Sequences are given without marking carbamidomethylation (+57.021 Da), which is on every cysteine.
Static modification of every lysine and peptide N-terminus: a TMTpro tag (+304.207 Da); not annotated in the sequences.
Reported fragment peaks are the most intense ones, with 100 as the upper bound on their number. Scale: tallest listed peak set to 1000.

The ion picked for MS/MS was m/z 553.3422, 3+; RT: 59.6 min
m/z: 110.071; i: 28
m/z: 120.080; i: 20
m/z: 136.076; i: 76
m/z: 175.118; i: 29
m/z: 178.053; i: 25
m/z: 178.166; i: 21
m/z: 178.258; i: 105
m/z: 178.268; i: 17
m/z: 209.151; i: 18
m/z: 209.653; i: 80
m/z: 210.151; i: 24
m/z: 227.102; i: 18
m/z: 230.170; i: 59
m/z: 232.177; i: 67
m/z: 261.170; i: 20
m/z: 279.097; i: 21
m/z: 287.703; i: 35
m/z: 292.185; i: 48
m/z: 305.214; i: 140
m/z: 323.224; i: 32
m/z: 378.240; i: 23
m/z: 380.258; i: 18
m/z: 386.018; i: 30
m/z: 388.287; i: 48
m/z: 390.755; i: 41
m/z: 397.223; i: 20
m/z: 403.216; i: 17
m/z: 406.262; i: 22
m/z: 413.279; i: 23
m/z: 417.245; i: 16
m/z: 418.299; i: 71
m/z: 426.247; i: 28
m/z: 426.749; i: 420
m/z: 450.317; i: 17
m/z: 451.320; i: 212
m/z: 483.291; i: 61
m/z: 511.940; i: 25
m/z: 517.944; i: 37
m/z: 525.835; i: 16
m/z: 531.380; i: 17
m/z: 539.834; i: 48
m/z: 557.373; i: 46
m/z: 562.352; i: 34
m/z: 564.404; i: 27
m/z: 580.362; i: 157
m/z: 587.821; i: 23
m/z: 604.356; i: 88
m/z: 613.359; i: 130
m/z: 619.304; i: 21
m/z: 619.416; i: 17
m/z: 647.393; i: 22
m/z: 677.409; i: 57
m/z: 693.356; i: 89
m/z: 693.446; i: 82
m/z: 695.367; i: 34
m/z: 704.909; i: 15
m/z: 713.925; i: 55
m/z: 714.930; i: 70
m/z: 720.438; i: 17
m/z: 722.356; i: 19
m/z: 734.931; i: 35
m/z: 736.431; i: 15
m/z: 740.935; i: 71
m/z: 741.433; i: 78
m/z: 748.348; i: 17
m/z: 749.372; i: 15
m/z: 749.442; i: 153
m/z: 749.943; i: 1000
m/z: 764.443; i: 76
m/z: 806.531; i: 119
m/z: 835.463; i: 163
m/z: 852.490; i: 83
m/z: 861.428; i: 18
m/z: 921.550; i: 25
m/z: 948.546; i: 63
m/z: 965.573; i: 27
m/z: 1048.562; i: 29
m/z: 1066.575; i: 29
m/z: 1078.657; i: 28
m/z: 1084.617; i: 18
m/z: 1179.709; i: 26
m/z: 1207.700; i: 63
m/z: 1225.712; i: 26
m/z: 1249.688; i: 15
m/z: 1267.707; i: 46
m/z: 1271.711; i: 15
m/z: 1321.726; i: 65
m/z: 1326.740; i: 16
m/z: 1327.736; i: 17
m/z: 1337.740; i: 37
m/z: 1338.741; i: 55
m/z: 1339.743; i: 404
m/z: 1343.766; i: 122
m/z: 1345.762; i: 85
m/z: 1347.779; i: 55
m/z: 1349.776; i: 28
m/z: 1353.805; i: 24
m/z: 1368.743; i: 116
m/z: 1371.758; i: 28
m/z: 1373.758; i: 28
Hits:
- LYRVEIEK, probability 0.95
PTMs: only the fixed ones | Formula: C64[13C]14H130N14[15N]4O20 | Monoisotopic mass: 1657.0060 Da | Mass error: -0.7 ppm | Species: Mus musculus | Measured neutral mass: 1657.005 Da
Annotated peaks: 136.08 = imm(Y) | 305.21 = intact tag | 418.30 = b1 | 451.32 = y1 | 483.29 = b5++ | 539.83 = b6++ | 562.35 = y2-H2O | 580.36 = y2 | 604.36 = b7++ | 693.45 = y3 | 720.44 = b3-NH3 | 921.55 = y5 | 948.55 = b5-NH3 | 965.57 = b5 | 1078.66 = b6 | 1179.71 = a7 | 1207.70 = b7

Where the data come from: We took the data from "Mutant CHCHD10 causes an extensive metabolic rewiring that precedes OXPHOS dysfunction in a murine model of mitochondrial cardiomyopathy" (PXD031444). The sample derives from Mus musculus. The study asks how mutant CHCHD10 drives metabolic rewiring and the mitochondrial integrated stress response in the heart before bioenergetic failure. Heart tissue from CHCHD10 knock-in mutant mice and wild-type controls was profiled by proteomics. enzyme=trypsin. Spectra were recorded on Orbitrap Fusion Lumos using HCD fragmentation.